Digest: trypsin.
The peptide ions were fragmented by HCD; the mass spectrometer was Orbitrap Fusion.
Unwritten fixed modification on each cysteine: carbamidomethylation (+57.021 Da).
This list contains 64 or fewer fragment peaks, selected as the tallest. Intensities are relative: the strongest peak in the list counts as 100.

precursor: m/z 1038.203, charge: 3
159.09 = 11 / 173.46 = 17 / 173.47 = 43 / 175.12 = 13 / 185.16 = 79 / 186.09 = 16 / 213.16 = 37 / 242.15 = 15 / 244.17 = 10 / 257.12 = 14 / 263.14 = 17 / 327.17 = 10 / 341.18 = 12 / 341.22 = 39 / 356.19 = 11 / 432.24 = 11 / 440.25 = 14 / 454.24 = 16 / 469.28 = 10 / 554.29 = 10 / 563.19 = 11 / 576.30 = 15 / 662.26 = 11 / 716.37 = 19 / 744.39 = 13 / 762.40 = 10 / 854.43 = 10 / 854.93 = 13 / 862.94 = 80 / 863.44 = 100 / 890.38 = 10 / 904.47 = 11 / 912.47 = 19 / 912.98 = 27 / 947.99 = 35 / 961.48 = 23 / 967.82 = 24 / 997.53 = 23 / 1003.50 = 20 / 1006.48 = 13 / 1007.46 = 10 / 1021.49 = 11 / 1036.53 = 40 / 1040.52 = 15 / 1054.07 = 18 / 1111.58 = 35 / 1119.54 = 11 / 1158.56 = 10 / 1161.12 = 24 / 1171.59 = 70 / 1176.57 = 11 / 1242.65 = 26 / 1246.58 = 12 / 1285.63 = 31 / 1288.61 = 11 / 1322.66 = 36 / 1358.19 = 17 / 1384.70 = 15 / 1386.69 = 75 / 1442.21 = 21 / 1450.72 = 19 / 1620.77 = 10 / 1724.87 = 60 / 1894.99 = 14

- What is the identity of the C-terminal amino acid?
  Arginine, R.

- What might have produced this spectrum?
  VIQGACYVDLVAVPDKVNPATNQVEAWR (confidence 0.99)

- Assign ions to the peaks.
    175.12 y1
  432.24 y3
  1003.50 y8
  1171.59 y10
  1285.63 y11
  1384.70 y12
  1724.87 y15
  862.94 y15++
  912.47 y16++
  1894.99 y17
  947.99 y17++
  997.53 y18++
  1054.07 y19++
  1111.58 y20++
  1161.12 y21++
  1242.65 y22++
  1322.66 y23++
  1358.19 y24++
  1386.69 y25++
  1450.72 y26++
  213.16 b2
  341.22 b3
  469.28 b5
  1006.48 b9
  1119.54 b10
  854.43 y15-NH3++
  1442.21 y26-NH3++
  185.16 a2
  186.09 int(QG)
  242.15 int(IQ)
  257.12 int(QGA)
  263.14 int(YV)
  341.18 int(PDK)
  440.25 int(VPDK)
  554.29 int(PDKVN)
  159.09 imm(W)
  854.93 y15-NH3++ 13C
  863.44 y15++ 13C
  912.98 y16++ 13C

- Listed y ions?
  y1, y3, y8, y10, y11, y12, y15, y16, y17, y18, y19, y20, y21, y22, y23, y24, y25 and y26.

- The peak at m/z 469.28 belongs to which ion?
  m/z 469.28 is identified as b5, representing the first 5 residues (VIQGA), charge 1+.